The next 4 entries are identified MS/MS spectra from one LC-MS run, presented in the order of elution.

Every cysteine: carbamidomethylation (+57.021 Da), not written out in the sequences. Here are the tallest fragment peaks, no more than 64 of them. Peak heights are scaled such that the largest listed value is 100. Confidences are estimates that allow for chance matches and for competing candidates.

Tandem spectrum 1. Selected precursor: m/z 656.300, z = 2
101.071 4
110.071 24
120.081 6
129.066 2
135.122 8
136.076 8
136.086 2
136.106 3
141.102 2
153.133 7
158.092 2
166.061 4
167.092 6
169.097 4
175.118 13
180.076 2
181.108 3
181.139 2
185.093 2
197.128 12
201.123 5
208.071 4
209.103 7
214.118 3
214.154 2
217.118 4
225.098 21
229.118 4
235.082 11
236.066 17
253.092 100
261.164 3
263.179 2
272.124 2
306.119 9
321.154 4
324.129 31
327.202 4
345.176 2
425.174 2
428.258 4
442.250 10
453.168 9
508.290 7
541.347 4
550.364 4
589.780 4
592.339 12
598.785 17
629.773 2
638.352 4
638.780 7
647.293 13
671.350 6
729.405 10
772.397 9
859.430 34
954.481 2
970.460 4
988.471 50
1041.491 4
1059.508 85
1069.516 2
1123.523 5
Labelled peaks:
imm(H) 110.071
imm(Y) 136.076
y1-NH3 158.092
y1 175.118
internal HA-CO 181.108
internal HA 209.103
a2 225.098
b2-H2O 235.082
b2 253.092
b3-H2O 306.119
y2-NH3 321.154
b3 324.129
a4 425.174
b4 453.168
y4 508.290
y10-H2O++ 589.780
y10++ 598.785
parent-H2O++ 647.293
y5 671.350
y6 772.397
y7 859.430
y8-H2O 970.460
y8 988.471
y9-H2O 1041.491
y9 1059.508
Possible identities:
* DHAESTYGLYR | 0.99
Modifications: none; Theoretical neutral mass: 1310.5891 Da; Matched intensity: 73%; Backbone bonds with an ion: 8 of 10; Stretches of unproven order: G8-Y10

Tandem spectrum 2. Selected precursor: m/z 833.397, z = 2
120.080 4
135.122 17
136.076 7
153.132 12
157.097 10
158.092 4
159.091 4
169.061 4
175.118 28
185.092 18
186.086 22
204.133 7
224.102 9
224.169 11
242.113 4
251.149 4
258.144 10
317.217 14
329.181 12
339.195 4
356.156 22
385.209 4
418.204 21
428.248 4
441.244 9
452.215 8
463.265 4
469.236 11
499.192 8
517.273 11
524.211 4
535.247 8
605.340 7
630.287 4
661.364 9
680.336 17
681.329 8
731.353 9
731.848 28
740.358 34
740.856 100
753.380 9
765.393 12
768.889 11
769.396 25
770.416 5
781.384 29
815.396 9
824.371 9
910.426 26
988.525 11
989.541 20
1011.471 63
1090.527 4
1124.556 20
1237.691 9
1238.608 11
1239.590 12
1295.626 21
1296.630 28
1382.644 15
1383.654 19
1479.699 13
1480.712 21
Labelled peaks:
imm(Y) 136.076
internal PS-CO 157.097
a2 158.092
b2-NH3 169.061
y1 175.118
internal PS 185.092
b2 186.086
internal PSG-H2O 224.102
internal PSG 242.113
internal NLT 329.181
internal NPSG 356.156
y3 418.204
internal PSGNL 469.236
y4 517.273
b6-NH3 524.211
y5 680.336
y13-H2O++ 731.353
y13-NH3++ 731.848
y13++ 740.358
y13++ M+1 740.856
y6 781.384
y7 910.426
y8 1011.471
y9 1124.556
y10 1238.608
y11 1295.626
y11 M+1 1296.630
y12 1382.644
y12 M+1 1383.654
y13 1479.699
y13 M+1 1480.712
Possible identities:
* ANPSGNLTETYVQDR with an M+1 precursor | 0.90
Modifications: none; Theoretical neutral mass: 1663.7802 Da; Matched intensity: 68%; Backbone bonds with an ion: 12 of 14; Stretches of unproven order: A1-N2, Q13-D14

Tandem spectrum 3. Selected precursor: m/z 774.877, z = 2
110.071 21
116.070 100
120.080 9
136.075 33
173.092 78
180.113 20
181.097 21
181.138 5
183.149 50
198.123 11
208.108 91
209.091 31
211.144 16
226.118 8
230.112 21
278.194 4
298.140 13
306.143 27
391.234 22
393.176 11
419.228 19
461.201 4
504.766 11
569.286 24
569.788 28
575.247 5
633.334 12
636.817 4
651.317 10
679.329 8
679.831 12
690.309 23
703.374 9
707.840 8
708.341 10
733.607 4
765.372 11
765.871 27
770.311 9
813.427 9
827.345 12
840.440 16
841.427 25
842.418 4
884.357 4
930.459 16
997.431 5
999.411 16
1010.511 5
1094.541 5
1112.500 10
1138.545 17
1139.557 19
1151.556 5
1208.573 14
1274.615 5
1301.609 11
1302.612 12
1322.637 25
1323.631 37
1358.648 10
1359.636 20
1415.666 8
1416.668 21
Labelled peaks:
imm(H) 110.071
y1 116.070
imm(Y) 136.075
y2 173.092
internal PL-CO 183.149
a2 198.123
b2-H2O 208.108
b2-NH3 209.091
internal PL 211.144
b2 226.118
y3 230.112
internal PAE 298.140
b3-NH3 306.143
y4 393.176
b4-NH3 419.228
internal PAEY 461.201
b10-H2O++ 504.766
b11-H2O++ 569.286
b11-H2O++ M+1 569.788
y6-H2O 575.247
internal PLLGDH 633.334
b12-NH3++ 651.317
b13-H2O++ 679.329
b13-H2O++ M+1 679.831
y7 690.309
b7-H2O 703.374
b14-H2O++ 707.840
b14-H2O++ M+1 708.341
parent-H2O++ 765.372
parent-NH3++ 765.871
b8-H2O 840.440
b8-NH3 841.427
y10 999.411
y11 1112.500
b11-NH3 1138.545
b11-NH3 M+1 1139.557
b12-NH3 1301.609
b12-NH3 M+1 1302.612
y13 1322.637
y13 M+1 1323.631
b13-NH3 1358.648
b14-NH3 1415.666
b14-NH3 M+1 1416.668
Possible identities:
* QPPLLGDHPAEYGGP with an M+1 precursor | 0.90
Modifications: none; Theoretical neutral mass: 1546.7416 Da; Matched intensity: 83%; Backbone bonds with an ion: 8 of 14; Stretches of unproven order: Q1-P2, P3-L4, G6-H8, P9-E11

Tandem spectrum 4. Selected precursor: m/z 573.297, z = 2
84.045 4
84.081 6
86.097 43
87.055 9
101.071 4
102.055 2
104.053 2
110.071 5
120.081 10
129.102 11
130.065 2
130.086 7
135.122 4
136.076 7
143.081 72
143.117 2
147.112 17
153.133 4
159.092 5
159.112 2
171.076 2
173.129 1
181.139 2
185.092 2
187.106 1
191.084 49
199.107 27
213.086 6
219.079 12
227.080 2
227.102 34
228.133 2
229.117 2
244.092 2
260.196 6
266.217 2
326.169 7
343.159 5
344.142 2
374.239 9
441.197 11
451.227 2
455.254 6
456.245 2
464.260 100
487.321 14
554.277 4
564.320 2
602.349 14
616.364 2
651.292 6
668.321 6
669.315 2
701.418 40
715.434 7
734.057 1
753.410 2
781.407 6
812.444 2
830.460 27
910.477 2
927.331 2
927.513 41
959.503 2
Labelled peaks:
imm(E-H2O) 84.045
imm(K-NH3) 84.081
imm(L/I) 86.097
imm(N) 87.055
imm(E) 102.055
imm(M) 104.053
y1-H2O 129.102
y1-NH3 130.086
y1 147.112
a2 191.084
internal PE-CO 199.107
b2 219.079
internal PE 227.102
internal LN 228.133
internal EV 229.117
y2 260.196
internal PEV 326.169
internal DLN 343.159
internal EVD 344.142
y3 374.239
internal PEVD 441.197
y8-H2O++ 455.254
internal DLNL 456.245
y8++ 464.260
y4 487.321
internal PEVDL 554.277
y5 602.349
internal PEVDLN 668.321
y6 701.418
y7-H2O 812.444
y7 830.460
y8-NH3 910.477
y8 927.513
Possible identities:
* SMPEVDLNLK | 0.99
Modifications: none; Theoretical neutral mass: 1144.5798 Da; Matched intensity: 76%; Backbone bonds with an ion: 8 of 9; Stretches of unproven order: S1-M2

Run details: The material is from Homo sapiens. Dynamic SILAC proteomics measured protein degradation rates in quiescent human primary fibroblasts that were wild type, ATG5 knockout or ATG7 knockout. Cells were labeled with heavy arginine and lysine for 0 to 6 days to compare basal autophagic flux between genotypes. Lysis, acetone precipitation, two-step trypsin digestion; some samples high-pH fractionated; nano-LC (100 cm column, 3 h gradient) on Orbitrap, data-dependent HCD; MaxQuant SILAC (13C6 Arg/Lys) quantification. Experimental condition: strain: HCA2-hTert; material: primary fibroblasts; genotype: ATG7 knockout; treatment: heavy SILAC labeling (13C6 Arg, 13C6 Lys); time: 4 days of labeling; medium: SILAC MEM with 15% dialyzed FBS; setting: confluent quiescent culture. Fragmentation used: HCD.